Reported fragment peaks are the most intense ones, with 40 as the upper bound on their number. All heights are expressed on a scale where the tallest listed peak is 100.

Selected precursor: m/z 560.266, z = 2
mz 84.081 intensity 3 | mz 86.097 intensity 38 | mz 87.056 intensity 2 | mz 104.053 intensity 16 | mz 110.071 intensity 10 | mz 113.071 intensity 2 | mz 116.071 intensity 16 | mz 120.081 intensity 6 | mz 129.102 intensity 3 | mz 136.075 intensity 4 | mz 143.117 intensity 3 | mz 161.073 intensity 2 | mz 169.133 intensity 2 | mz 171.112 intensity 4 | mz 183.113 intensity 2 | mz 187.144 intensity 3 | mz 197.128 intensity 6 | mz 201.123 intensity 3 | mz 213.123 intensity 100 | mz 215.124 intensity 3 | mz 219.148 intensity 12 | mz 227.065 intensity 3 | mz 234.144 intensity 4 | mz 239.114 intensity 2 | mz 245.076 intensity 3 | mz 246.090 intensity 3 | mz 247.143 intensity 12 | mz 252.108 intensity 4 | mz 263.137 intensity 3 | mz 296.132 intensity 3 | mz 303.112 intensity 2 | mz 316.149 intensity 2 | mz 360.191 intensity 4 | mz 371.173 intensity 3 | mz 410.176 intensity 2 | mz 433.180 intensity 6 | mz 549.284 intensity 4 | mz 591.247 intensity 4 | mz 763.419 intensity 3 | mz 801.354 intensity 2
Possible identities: unassigned

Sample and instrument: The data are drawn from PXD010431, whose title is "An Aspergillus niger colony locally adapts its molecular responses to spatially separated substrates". The material is from Aspergillus niger. Sample details: extract: tryptic peptides. Peptides were generated by digestion with trypsin. The instrument in this experiment was Q Exactive.